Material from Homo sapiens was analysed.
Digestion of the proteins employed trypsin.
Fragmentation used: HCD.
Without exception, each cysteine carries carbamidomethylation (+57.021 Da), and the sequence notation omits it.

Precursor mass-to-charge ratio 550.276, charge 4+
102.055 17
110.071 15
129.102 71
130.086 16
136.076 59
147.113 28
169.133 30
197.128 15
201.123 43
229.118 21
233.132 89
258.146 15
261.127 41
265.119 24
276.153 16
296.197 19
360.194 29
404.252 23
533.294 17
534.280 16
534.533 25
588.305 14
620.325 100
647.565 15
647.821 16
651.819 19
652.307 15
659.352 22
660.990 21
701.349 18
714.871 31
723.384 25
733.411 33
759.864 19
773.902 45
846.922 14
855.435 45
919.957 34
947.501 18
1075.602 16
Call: M[Oxidation]LVEYTQNQKDVLSEKEK
Estimated confidence: fairly high, 90%
Molecular formula: C94H156N24O34S | Monoisotopic mass: 2197.0936 Da | Bond coverage: 14 of 17 | Protein match: Regulation of nuclear pre-mRNA domain-containing protein 1B (RPRD1B, Q9NQG5) | Protein's organism: Homo sapiens | Order not shown by the fragments: M1-L2, N8-Q9, D11-V12
Peak identities:
y1	147.113
y2	276.153
y3	404.252
y4	533.294
y5	620.325
y6	733.411
y8	947.501
y9	1075.602
y11++	659.352
y12++	723.384
y13++	773.902
y14++	855.435
y15++	919.957
b2	261.127
b3	360.194
b5	652.307
y1-H2O	129.102
y1-NH3	130.086
y2-H2O	258.146
y12-NH3++	714.871
y14-NH3++	846.922
b2-CH4SO	197.128
b3-CH4SO	296.197
b5-CH4SO	588.305
a2	233.132
parent-CH4SO++++	534.280
int LS	201.123
int VE	229.118
int YT	265.119
imm. E	102.055
imm. Y	136.076
parent-CH4SO++++ 13C	534.533